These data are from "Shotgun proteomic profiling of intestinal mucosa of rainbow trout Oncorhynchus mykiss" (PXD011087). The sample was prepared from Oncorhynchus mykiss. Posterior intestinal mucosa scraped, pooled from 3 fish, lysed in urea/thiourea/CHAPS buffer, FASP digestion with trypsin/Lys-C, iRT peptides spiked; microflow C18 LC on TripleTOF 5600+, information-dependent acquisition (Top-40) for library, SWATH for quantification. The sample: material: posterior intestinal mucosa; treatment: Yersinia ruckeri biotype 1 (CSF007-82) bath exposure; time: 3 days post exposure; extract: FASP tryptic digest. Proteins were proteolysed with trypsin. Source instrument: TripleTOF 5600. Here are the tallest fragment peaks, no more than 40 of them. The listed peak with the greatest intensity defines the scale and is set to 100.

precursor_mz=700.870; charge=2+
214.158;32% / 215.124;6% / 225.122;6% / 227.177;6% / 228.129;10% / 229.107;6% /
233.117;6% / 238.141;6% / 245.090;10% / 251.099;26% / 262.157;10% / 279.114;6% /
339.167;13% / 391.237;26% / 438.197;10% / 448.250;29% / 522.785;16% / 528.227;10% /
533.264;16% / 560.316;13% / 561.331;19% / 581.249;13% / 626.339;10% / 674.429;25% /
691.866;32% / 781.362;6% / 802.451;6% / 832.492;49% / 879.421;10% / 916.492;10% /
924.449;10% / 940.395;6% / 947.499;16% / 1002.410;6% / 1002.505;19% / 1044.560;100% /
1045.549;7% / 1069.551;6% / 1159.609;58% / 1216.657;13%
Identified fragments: y4 448.250, y5 +I 561.331, y6 +L 674.429, y8 +GT 832.492, y9 +D 947.499, y10 +P 1044.560, y10(2+) 522.785, y11 +D 1159.609, b2-NH3 225.122, b3-H2O 339.167, a2 214.158, parent-H2O(2+) 691.866, LI internal 227.177
Suggested sequence: QIDPDGTLISVSR
Chance of being right: 99%
Chemical formula: C59H101N17O22
Bonds covered: 7 of 12
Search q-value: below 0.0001
Neutral mass: 1399.725 Da
Residues whose order the peaks leave open: Q1-I2, G6-T7, S10-R13